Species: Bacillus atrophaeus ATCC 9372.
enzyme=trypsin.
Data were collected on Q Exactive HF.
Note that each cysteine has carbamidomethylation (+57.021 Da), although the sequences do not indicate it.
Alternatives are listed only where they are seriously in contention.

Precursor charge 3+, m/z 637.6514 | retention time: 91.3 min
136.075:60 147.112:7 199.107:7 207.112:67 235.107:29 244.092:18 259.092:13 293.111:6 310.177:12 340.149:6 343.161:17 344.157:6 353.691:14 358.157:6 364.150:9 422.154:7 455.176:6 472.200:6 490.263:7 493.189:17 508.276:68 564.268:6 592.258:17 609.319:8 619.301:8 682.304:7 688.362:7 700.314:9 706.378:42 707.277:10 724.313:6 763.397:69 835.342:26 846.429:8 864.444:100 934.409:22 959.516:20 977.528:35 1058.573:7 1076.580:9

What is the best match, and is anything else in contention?
- AYEEVDQVLTGPTPTYK 99%

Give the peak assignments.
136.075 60 imm Y
147.112 7 y_1
199.107 7 int PT
207.112 67 a_2
235.107 29 b_2
244.092 18 int DQ
259.092 13 int EE
293.111 6 int YE
310.177 12 y_2
340.149 6 int EEV-H2O
343.161 17 int VDQ
344.157 6 ?
353.691 14 y_6^2
358.157 6 int EEV
364.150 9 b_3
422.154 7 int YEE
455.176 6 ?
472.200 6 int EVDQ
490.263 7 y_4-H2O
493.189 17 b_4
508.276 68 y_4
564.268 6 a_5
592.258 17 b_5
609.319 8 y_5
619.301 8 ?
682.304 7 ?
688.362 7 y_6-H2O
700.314 9 ?
706.378 42 y_6
707.277 10 b_6
724.313 6 ?
763.397 69 y_7
835.342 26 b_7
846.429 8 y_8-H2O
864.444 100 y_8
934.409 22 b_8
959.516 20 y_9-H2O
977.528 35 y_9
1058.573 7 y_10-H2O
1076.580 9 y_10

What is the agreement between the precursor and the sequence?
The deviation from the calculated m/z of 637.6509 is +0.8 ppm.